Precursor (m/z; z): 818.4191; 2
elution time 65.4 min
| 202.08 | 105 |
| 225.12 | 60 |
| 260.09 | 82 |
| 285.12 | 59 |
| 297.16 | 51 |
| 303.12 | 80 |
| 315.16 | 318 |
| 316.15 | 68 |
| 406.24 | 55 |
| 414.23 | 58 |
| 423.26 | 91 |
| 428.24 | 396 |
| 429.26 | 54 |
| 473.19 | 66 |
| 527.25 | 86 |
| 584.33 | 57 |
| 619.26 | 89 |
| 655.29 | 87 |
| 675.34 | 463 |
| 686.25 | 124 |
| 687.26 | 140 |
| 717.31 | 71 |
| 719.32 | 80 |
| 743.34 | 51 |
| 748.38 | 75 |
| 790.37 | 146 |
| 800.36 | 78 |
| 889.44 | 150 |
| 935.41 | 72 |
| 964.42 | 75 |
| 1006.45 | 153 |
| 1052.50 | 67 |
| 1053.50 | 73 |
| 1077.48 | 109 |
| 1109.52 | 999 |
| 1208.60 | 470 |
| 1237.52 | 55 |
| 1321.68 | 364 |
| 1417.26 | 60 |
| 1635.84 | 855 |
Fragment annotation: 423.26 -> y3 +LYK | 675.34 -> y5 +HD | 790.37 -> y6 +D | 889.44 -> y7 +V | 1052.50 -> y8 +Y | 1109.52 -> y9 +G | 1208.60 -> y10 +V | 1321.68 -> y11 +L | 315.16 -> b3 +SNI | 428.24 -> b4 +L | 584.33 -> b6 +VG | 406.24 -> y3-17 | 297.16 -> b3-18 | 1635.84 -> parent | 1053.50 -> y8 iso1
Interpretation: SNILVGYVDHDLYK
Posterior probability: 99%
Next best: none close
PTMs: none | Molecular formula: C75H114N18O23 | Monoisotopic mass: 1634.8304 Da | Mass error: -4.1 ppm | Explained intensity: 69% | Bonds covered: 8 of 13 | Protein: Uncharacterized LOC116064682 (LOC116064682, A0A8C9ZB05) | Location: 45-58 | Precursor neutral mass: 1634.824 Da | Stretches of unproven order: S1-I3, H10-D11, L12-K14

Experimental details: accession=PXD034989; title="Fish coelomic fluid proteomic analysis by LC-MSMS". Digestion: trypsin. Measurements were performed with timsTOF Pro as the instrument.